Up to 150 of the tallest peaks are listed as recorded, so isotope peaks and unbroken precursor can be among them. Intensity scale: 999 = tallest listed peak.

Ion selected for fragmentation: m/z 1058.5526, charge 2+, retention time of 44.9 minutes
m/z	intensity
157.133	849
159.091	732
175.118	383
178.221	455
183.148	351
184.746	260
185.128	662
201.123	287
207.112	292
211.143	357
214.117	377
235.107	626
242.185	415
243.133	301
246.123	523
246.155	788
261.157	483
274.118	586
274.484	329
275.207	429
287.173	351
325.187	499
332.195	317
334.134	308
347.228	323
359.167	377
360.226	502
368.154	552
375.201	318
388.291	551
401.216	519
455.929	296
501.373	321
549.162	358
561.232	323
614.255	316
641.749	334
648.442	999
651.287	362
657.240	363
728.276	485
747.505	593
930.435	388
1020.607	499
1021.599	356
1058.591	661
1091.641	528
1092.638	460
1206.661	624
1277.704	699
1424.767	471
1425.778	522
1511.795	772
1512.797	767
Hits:
* ALFSWSFADASADVFILKK, 0.99
Modifications: none
Molecular formula: C102H150N22O27
Precursor mass error: -6.3 ppm
Cleavages seen: 13 of 18
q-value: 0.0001
Source protein: Alanine racemase (Fjoh_1318, A5FKC2)
Location: 243-261
Identified fragments: [(275.207, "y2"), (388.291, "y3"), (501.373, "y4"), (648.442, "y5"), (747.505, "y6"), (1020.607, "y9"), (1091.641, "y10"), (1206.661, "y11"), (1277.704, "y12"), (1424.767, "y13"), (1511.795, "y14"), (185.128, "b2"), (332.195, "b3"), (401.216, "b4-H2O"), (157.133, "a2"), (207.112, "FS-CO internal"), (235.107, "FS internal"), (242.185, "LK internal"), (246.123, "SW-CO internal"), (261.157, "LF internal"), (274.118, "SW internal"), (360.226, "VFI internal"), (159.091, "imm(W)"), (1092.638, "y10 M+1"), (1425.778, "y13 M+1"), (1512.797, "y14 M+1")]

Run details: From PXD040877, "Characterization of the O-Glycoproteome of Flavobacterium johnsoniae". The biological material was derived from Flavobacterium johnsoniae UW101. The proteins were cleaved with trypsin. Instrument | Orbitrap Fusion Lumos.